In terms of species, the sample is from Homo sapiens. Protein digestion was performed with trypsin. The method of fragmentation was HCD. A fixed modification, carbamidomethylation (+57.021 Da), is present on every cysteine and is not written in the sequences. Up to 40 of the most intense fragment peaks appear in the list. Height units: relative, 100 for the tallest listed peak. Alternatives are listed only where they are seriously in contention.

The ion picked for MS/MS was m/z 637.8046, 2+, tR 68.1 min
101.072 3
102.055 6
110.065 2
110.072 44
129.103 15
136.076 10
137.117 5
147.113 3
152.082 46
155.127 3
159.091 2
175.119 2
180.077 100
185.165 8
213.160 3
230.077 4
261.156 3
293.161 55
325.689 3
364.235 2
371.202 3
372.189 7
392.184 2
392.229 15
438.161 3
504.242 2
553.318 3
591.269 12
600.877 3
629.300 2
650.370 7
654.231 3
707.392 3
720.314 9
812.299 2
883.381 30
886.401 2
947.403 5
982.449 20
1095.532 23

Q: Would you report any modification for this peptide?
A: Affirmative: acetylation on the N-terminus.

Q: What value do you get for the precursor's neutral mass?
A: From (m/z − 1.00728) × 2 we get 1273.595 Da.

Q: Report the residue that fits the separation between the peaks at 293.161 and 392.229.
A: Spacing 99.068 -> valine (V), residue mass 99.068.

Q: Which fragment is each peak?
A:
b1 180.08
b2 293.16
a1 152.08
immonium H 110.07
y7 883.38
y9 1095.53
y8 982.45
b3 392.23
y1-H2O 129.10
y5 591.27
immonium Y 136.08
y6 720.31
int(LV-CO) 185.17
y3-NH3 372.19
immonium E 102.06
y3-H2O 371.20
y2 261.16
int(LV) 213.16
immonium Q 101.07
y1 147.11
b7 886.40
y4 504.24
a3 364.24
int(VYE) 392.18

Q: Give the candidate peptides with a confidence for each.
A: [Acetyl]-HLVYESDQNK
Assignment confidence: firm, 99%
Competing matches: -

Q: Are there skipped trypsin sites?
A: Zero missed sites.